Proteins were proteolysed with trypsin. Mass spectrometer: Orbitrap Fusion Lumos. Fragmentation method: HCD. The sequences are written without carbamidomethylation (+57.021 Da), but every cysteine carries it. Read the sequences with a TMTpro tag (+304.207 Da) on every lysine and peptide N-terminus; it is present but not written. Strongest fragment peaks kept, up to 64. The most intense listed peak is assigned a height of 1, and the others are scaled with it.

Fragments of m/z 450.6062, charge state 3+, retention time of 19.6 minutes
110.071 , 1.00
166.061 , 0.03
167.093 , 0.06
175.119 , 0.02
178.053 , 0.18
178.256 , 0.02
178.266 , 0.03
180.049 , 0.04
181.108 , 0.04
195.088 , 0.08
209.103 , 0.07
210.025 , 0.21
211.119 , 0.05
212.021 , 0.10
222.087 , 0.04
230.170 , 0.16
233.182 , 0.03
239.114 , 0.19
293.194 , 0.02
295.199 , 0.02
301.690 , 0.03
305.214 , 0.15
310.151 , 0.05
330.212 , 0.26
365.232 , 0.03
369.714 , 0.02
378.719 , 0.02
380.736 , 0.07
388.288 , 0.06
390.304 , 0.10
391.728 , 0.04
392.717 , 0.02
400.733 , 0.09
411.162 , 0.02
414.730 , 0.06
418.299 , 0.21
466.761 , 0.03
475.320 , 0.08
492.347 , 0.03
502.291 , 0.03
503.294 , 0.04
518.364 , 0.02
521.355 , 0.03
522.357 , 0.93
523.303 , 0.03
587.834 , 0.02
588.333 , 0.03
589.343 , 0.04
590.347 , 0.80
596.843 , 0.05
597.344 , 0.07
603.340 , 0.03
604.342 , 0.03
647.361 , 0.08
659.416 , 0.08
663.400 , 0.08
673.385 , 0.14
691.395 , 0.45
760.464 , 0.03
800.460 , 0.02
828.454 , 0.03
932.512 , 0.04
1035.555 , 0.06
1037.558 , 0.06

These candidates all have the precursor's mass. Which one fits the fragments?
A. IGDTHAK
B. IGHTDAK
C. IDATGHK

Option A.

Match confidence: confident, 99%
Explained peaks:
| m/z | ion |
|---|---|
| 110.071 | Imm-H |
| 522.357 | y2 |
| 590.347 | b3 |
| 691.395 | b4 |
| 330.212 | y3^2+ |
| 418.299 | b1 |
| 239.114 | internal TH |
| 305.214 | tag ion |
| 673.385 | b4-H2O |
| 390.304 | a1 |
| 663.400 | a4 |
| 475.320 | b2 |
| 659.416 | y3 |
| 380.736 | y4^2+ |
| 209.103 | internal HA |
| 414.730 | b5^2+ |
| 211.119 | internal TH-CO |
| 310.151 | internal THA |
| 932.512 | y6 |
| 181.108 | internal HA-CO |
| 760.464 | y4 |
| 828.454 | b5 |
| 466.761 | y6^2+ |
| 411.162 | internal GDTH |
| 800.460 | a5 |